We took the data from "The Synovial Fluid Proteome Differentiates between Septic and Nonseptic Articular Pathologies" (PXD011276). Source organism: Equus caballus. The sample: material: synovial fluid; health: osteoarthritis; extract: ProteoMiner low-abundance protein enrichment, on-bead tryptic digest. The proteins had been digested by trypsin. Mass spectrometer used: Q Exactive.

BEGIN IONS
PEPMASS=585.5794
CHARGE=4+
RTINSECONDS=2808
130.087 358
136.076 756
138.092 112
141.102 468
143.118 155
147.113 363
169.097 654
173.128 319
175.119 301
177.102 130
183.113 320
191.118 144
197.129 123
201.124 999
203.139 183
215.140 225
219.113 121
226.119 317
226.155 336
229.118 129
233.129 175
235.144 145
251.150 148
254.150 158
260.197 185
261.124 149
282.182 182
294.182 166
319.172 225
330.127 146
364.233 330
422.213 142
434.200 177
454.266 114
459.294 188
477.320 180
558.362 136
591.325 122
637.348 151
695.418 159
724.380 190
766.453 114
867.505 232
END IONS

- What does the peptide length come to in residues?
  A total of 21 residues.

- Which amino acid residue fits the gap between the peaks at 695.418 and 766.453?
  The gap is 71.035, which matches alanine (A), residue mass 71.037.

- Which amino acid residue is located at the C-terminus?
  That is lysine (K).

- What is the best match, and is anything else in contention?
  LIHLC(cam)SPQELPALTAHVAQLK
Probability: 99%

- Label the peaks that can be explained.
  147.113 -> y1, 260.197 -> y2, 459.294 -> y4, 558.362 -> y5, 695.418 -> y6, 766.453 -> y7, 867.505 -> y8, 364.233 -> b3, 477.320 -> b4, 637.348 -> b5, 724.380 -> b6, 130.087 -> y1-NH3, 282.182 -> internal LPA, 454.266 -> internal PALTA, 591.325 -> internal PALTAH

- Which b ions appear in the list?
  b3, b4, b5 and b6.

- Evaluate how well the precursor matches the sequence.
  The m/z should be 585.5781 in theory, so the error is +2.3 ppm.

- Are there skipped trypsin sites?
  Zero.

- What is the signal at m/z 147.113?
  The ion observed at m/z 147.113 is y1. It represents the last residue (K), charge 1+.